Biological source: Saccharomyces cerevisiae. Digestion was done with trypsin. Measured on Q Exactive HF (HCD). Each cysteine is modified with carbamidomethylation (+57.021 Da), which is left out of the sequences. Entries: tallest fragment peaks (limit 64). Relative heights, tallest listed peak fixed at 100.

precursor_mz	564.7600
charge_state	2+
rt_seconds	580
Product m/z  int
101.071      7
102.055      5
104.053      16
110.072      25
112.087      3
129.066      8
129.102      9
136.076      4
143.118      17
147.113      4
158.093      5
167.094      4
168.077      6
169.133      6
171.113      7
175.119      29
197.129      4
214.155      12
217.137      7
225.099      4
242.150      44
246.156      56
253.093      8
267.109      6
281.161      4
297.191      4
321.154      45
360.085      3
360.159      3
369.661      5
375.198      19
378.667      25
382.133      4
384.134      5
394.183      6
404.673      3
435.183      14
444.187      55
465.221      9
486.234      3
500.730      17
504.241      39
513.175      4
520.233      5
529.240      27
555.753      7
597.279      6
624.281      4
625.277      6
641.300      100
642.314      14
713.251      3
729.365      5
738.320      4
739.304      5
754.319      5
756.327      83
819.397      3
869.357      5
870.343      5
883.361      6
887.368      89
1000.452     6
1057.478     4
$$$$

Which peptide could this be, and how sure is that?
AGIMDHEEAR
P(correct): 99%

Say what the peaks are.
- a2, 101.071
- immonium E, 102.055
- immonium M, 104.053
- immonium H, 110.072
- immonium R-NH3, 112.087
- b2, 129.066
- internal GI-CO, 143.118
- y1-NH3, 158.093
- internal GI, 171.113
- y1, 175.119
- a3, 214.155
- internal DH-CO, 225.099
- b3, 242.150
- y2, 246.156
- internal DH, 253.093
- internal HE, 267.109
- y5 2+, 321.154
- internal IMD, 360.159
- y6-H2O 2+, 369.661
- y3, 375.198
- y6 2+, 378.667
- internal DHE, 382.133
- internal MDH, 384.134
- y7-H2O 2+, 435.183
- y7 2+, 444.187
- y4-H2O, 486.234
- y8 2+, 500.730
- y4, 504.241
- internal MDHE, 513.175
- y9-H2O 2+, 520.233
- y9 2+, 529.240
- p-H2O 2+, 555.753
- a6, 597.279
- b6, 625.277
- y5, 641.300
- y6-H2O, 738.320
- y6-NH3, 739.304
- b7, 754.319
- y6, 756.327
- y7-H2O, 869.357
- y7-NH3, 870.343
- b8, 883.361
- y7, 887.368
- y8, 1000.452
- y9, 1057.478

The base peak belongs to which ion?
The signal at m/z 641.300 is annotated y5: the last 5 residues (HEEAR), charge 1+.

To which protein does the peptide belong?
Small ribosomal subunit protein uS8A (RPS22A, P0C0W1), residues 108 to 117; it is shared, with other genes numbering 1.

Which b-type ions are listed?
b2, b3, b6, b7 and b8.